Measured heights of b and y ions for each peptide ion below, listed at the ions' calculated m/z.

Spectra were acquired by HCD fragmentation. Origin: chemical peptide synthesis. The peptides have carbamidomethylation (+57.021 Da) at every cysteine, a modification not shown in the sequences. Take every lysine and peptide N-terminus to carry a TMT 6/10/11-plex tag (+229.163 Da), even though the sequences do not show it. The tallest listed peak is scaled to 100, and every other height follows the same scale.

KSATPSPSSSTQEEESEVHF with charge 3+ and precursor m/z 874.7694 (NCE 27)
> 294.218  2 [b1^2+]
> 303.145  100 [y2]
> 337.734  3 [b2^2+]
> 373.252  9 [b3^2+]
> 402.214  19 [y3]
> 423.776  44 [b4^2+]
> 515.818  49 [b6^2+]
> 531.256  4 [y4]
> 587.428  4 [b1]
> 607.861  15 [b8^2+]
> 618.288  13 [y5]
> 651.377  18 [b9^2+]
> 694.893  18 [b10^2+]
> 745.417  16 [b11^2+]
> 747.331  7 [y6]
> 796.839  22 [y14^2+]
> 809.446  28 [b12^2+]
> 840.355  2 [y15^2+]
> 846.545  28 [b4]
> 873.967  36 [b13^2+]
> 876.373  7 [y7]
> 888.882  12 [y16^2+]
> 938.489  24 [b14^2+]
> 1003.010  22 [b15^2+]
> 1005.416  5 [y8]
> 1030.630  15 [b6]
> 1046.526  12 [b16^2+]
> 1111.047  71 [b17^2+]
> 1160.581  73 [b18^2+]
> 1301.747  2 [b9]
> 1321.554  4 [y11]
> 1408.586  3 [y12]
> 1592.671  5 [y14]
> 1776.756  3 [y16]

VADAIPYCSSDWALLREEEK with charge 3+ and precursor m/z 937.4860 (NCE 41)
> 253.163  2 [y2^2+]
> 329.239  31 [b1]
> 376.276  14 [y1]
> 400.276  12 [b2]
> 505.318  9 [y2]
> 515.303  100 [b3]
> 516.798  1 [y6^2+]
> 586.340  69 [b4]
> 608.859  2 [y8^2+]
> 634.361  6 [y3]
> 699.424  33 [b5]
> 701.898  22 [y9^2+]
> 763.404  6 [y4]
> 919.505  1 [y5]
> 926.459  2 [y13^2+]
> 959.540  2 [b7]
> 1007.991  1 [y14^2+]
> 1032.589  1 [y6]
> 1056.517  8 [y15^2+]
> 1145.673  1 [y7]
> 1216.710  1 [y8]
> 1402.789  4 [y9]
> 1408.662  1 [b11]

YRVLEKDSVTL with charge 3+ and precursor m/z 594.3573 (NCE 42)
> 132.102  64 [y1]
> 233.150  100 [y2]
> 275.171  59 [b2^2+]
> 324.705  5 [b3^2+]
> 381.247  9 [b4^2+]
> 393.234  23 [b1]
> 445.768  32 [b5^2+]
> 446.271  14 [y6^2+]
> 549.335  9 [b2]
> 567.334  27 [y8^2+]
> 616.869  5 [y9^2+]
> 624.397  14 [b6^2+]
> 681.911  95 [b7^2+]
> 694.919  9 [y10^2+]
> 725.427  45 [b8^2+]
> 774.961  5 [b9^2+]
> 890.530  18 [b5]
> 891.535  18 [y6]
> 1020.577  5 [y7]
> 1133.661  5 [y8]
> 1232.730  5 [y9]

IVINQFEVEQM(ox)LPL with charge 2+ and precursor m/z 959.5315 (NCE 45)
> 229.155  65 [y2]
> 343.254  62 [b1]
> 442.323  100 [b2]
> 555.407  57 [b3]
> 669.450  45 [b4]
> 797.508  61 [b5]
> 944.577  14 [b6]
> 1073.619  20 [b7]
> 1172.688  3 [b8]
> 1301.730  2 [b9]